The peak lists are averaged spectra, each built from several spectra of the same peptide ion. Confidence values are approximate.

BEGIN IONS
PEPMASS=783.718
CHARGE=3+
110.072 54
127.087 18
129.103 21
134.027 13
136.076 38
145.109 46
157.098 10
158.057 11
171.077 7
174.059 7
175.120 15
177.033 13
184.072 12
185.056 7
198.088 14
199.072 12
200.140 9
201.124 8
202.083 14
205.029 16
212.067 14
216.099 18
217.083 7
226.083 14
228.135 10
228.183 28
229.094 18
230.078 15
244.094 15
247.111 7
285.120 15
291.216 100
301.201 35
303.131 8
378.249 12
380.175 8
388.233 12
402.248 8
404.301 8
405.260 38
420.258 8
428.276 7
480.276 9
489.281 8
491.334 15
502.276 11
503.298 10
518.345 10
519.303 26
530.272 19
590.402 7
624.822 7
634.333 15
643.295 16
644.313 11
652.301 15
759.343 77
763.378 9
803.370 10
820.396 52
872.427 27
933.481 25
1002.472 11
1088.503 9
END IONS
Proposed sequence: (+144.10)-VNGDNDIESNTLLGEDNNK(+144.10)
Chance of being right: 99%
Mods: an iTRAQ 4-plex tag on the N-terminus and an iTRAQ 4-plex tag on K19
Chemical formula: C90[13C]6H157N27[15N]2O39
Calculated mass: 2348.1335 Da
Cleavages seen: 12 of 18
Assigned peaks: y1+ = 291.216 | b6+ = 759.343 | y6+ = 820.396 | tag ion = 145.109 | y2+ = 405.260 | b7+ = 872.427 | y3+ = 519.303 | y7+ = 933.481 | b4+ = 530.272 | internal-SNT-H2O = 285.120 | y4+ = 634.333 | y2-NH3+ = 388.233 | b5+ = 644.313 | y3-NH3+ = 502.276 | y6-NH3+ = 803.370 | y5+ = 763.378 | b9+ = 1088.503 | internal-SNT = 303.131

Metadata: This sample is of Plasmodium falciparum origin. The data were collected using HCD fragmentation.